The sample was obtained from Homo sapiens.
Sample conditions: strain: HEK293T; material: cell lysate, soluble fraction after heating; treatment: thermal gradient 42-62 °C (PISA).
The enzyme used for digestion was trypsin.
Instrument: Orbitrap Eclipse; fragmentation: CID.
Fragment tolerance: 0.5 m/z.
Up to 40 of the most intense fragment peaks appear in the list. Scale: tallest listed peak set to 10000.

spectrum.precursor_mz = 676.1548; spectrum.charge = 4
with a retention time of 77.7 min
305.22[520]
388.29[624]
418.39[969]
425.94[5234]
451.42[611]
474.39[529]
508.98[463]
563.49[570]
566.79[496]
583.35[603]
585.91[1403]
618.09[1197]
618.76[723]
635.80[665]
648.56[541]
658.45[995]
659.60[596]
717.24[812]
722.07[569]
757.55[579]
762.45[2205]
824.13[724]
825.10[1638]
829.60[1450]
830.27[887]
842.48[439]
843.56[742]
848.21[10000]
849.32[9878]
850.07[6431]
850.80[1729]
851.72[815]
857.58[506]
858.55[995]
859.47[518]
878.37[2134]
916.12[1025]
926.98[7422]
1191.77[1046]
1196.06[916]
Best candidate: [TMTpro]-LK[TMTpro]PPPQASFTSNAFRK[TMTpro] (prob. 90%)
Mods: a TMTpro tag on the N-terminus, a TMTpro tag on K2 and a TMTpro tag on K16 | Chemical formula: C106[13C]21H204N26[15N]6O31 | Calculated monoisotopic mass: 2700.5897 Da | Error: +0.1 ppm | Intensity explained: 39% | Cleavages seen: 5 of 15 | From protein: Ashwin (C2orf49, Q9BVC5)
Labelled peaks: b1+ = 418.39; b2++ or y8+++ = 425.94; y1+ = 451.42; b3++ = 474.39; y13+++ = 585.91; y14+++ = 618.09; b6++ = 635.80; y10++ = 717.24; y15+++ = 762.45; y12++ or b10-H2O++ = 829.60; b2+ = 850.80; b2+ isotope = 851.72; y13++ = 878.37; y14++ = 926.98